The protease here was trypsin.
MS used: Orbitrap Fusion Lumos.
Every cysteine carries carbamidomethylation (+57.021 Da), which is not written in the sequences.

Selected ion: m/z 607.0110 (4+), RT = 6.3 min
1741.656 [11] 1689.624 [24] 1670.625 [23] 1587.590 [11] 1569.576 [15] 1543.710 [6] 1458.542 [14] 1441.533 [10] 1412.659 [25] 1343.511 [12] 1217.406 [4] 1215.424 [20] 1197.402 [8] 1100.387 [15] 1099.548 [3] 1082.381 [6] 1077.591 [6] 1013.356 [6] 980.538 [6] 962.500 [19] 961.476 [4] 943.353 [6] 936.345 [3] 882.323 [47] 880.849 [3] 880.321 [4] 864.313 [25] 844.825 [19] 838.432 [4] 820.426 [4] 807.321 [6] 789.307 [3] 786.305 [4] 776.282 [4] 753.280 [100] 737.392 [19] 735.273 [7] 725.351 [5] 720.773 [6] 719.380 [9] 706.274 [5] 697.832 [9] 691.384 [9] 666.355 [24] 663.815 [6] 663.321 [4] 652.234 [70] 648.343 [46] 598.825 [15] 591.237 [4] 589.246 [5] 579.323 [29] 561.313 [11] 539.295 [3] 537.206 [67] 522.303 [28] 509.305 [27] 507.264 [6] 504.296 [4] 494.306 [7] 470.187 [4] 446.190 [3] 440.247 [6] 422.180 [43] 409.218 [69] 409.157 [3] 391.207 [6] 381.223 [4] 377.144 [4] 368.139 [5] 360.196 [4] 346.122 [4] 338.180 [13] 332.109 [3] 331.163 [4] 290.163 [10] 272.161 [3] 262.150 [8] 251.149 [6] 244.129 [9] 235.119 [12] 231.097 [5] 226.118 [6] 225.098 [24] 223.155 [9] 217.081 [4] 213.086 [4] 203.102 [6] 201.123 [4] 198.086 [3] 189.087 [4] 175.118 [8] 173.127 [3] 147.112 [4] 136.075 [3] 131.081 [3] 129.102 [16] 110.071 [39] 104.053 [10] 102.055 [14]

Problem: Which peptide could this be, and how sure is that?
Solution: HSLALGSATEDKDSMETDDCSR
Chance of being right: 99%

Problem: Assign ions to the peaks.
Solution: 102.06 is E immonium, 104.05 is M immonium, 110.07 is H immonium, 173.13 is int. SL-CO, 175.12 is y1, 189.09 is int. TD-CO, 201.12 is int. SL, 203.10 is int. TE-CO, 213.09 is int. TE-H2O, 217.08 is int. TD, 225.10 is b2, 231.10 is int. TE, 244.13 is int. DK, 262.15 is y2, 272.16 is int. SLA, 290.16 is b6^2+, 331.16 is int. KDS, 332.11 is int. TDD, 338.18 is b3, 346.12 is int. TED, 360.20 is b8-H2O^2+, 368.14 is y6-H2O^2+, 377.14 is y6^2+, 381.22 is a4, 391.21 is b4-H2O, 409.22 is b4, 422.18 is y3, 494.31 is a5, 504.30 is b5-H2O, 522.30 is b5, 537.21 is y4, 561.31 is b6-H2O, 579.32 is b6, 648.34 is b7-H2O, 652.23 is y5, 663.32 is b13^2+, 666.36 is b7, 697.83 is b14-H2O^2+, 719.38 is b8-H2O, 720.77 is y12-H2O^2+, 735.27 is y6-H2O, 737.39 is b8, 753.28 is y6, 820.43 is b9-H2O, 838.43 is b9, 844.83 is y14^2+, 864.31 is y7-H2O, 882.32 is y7, 943.35 is y17-H2O^2+, 1013.36 is y8, 1082.38 is y9-H2O, 1100.39 is y9, 1197.40 is y10-H2O, 1215.42 is y10, 1343.51 is y11, 1412.66 is b14, 1458.54 is y12, 1543.71 is b15, 1569.58 is y13-H2O, 1587.59 is y13, 1670.63 is y14-H2O, 1741.66 is y15-H2O